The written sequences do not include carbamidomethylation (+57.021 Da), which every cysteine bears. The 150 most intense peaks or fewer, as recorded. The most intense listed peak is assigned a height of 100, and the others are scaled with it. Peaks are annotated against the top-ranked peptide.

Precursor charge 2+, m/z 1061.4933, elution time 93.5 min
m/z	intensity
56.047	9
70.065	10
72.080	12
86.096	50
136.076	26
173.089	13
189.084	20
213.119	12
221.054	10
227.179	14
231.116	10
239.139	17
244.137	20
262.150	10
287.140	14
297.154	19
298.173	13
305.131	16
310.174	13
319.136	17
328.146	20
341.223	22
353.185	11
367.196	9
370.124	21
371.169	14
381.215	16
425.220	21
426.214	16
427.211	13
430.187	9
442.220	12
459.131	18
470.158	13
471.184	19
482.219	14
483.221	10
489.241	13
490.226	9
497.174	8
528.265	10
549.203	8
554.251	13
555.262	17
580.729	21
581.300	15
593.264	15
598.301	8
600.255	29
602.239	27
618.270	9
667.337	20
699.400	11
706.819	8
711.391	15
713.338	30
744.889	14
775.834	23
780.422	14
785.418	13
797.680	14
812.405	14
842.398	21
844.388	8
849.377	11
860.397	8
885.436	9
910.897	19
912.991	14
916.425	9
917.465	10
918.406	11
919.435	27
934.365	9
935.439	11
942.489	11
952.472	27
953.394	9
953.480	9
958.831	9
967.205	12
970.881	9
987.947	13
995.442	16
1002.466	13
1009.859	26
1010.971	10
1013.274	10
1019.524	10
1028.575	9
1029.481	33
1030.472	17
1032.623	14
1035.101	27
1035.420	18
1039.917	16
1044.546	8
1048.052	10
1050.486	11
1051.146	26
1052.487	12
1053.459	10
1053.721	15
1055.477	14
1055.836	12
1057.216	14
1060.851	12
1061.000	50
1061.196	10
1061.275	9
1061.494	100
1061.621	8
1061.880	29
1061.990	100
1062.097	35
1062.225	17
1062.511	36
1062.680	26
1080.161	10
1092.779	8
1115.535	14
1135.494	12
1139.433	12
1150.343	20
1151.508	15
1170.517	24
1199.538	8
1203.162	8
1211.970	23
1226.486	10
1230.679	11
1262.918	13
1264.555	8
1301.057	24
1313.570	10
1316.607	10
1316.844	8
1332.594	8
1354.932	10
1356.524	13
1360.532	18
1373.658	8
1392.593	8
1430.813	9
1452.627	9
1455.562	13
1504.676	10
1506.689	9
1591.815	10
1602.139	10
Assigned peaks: 425.220 (y3 +SYR), 554.251 (y4 +E), 667.337 (y5 +I), 780.422 (y6 +I), 952.472 (y8 +GD), 1115.535 (y9 +Y), 1504.676 (y12 +LEM[Oxidation]), 910.897 (y15²⁺ +SND), 1010.971 (y17²⁺ +SL), 189.084 (b2 +TS), 618.270 (b6), 860.397 (b8 +LE), 1170.517 (b10 +M[Oxidation]Y), 935.439 (y8-NH3), 1002.466 (y17-NH3²⁺), 600.255 (b6-H2O), 713.338 (b7-H2O), 842.398 (b8-H2O), 1029.481 (precursor-CH4SO²⁺), 1052.487 (precursor-H2O²⁺), 86.096 (immonium L/I), 136.076 (immonium Y), 953.480 (y8 iso1)
Likeliest peptide: TSLSNDLEM[Oxidation]YGDIIESYR
Confidence in the match: very high
Modifications: oxidation on M9; Monoisotopic mass: 2120.9572 Da; Matched intensity: 18%; Bond coverage: 11 of 17; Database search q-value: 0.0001; From protein: DNA polymerase III subunit beta (dps, I3R581); Species: Haloferax mediterranei; Observed mass: 2120.972 Da

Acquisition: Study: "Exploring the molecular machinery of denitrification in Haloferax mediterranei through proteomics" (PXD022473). The material is from Haloferax mediterranei ATCC 33500. Recorded for this sample: strain: R-4 (ATCC 33500); material: membrane fraction (detergent micelles); genotype: wild type; treatment: anaerobic with 50 mM nitrate (denitrifying); time: 6 days anaerobic incubation; medium: 20% salt water with 0.5% yeast extract; extract: Triton X-100 solubilised membrane proteins; method: reversed-phase peptide LC, positive ESI QTOF, Auto MS/MS. Proteins were proteolysed with trypsin. Method used for fragmentation: CID.